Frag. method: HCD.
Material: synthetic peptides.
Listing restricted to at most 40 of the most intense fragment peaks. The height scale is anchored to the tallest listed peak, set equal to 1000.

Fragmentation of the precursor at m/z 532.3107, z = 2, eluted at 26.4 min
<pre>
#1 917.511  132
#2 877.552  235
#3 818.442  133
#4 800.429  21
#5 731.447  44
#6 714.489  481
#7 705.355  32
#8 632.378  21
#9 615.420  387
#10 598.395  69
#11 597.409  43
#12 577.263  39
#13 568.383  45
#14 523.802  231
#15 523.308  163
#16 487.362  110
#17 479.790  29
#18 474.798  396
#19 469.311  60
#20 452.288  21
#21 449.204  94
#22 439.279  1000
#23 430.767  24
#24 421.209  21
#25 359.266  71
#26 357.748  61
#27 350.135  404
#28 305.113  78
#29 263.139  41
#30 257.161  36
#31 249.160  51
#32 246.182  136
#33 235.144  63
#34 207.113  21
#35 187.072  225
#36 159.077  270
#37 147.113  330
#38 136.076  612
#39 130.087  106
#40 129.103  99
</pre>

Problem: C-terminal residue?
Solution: K (lysine).

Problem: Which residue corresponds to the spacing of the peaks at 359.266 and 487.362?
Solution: Peak-to-peak difference 128.096; matches lysine (K), residue mass 128.095.

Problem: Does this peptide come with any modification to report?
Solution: Negative.

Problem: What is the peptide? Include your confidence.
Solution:
- DAYVQKLVK (99%)

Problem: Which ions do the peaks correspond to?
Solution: 439.279 is y7++, 136.076 is Y immonium, 714.489 is y6, 350.135 is b3, 474.798 is y8++, 615.420 is y5, 147.113 is y1, 159.077 is a2, 877.552 is y7, 523.802 is prec-NH3++, 187.072 is b2, 523.308 is prec-H2O++, 246.182 is y2, 818.442 is b7, 917.511 is b8, 487.362 is y4, 130.087 is y1-NH3, 129.103 is y1-H2O, 449.204 is b4, 359.266 is y3, 598.395 is y5-NH3, 235.144 is int(YV-CO), 357.748 is y6++, 469.311 is int(VQKL), 263.139 is int(YV), 577.263 is b5, 257.161 is int(QK), 705.355 is b6, 430.767 is y7-NH3++, 800.429 is b7-H2O, 421.209 is a4

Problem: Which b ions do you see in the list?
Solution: b2, b3, b4, b5, b6, b7 and b8.

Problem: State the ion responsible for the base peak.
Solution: Peak m/z 439.279 -> y7++: the last 7 residues (YVQKLVK), charge 2+.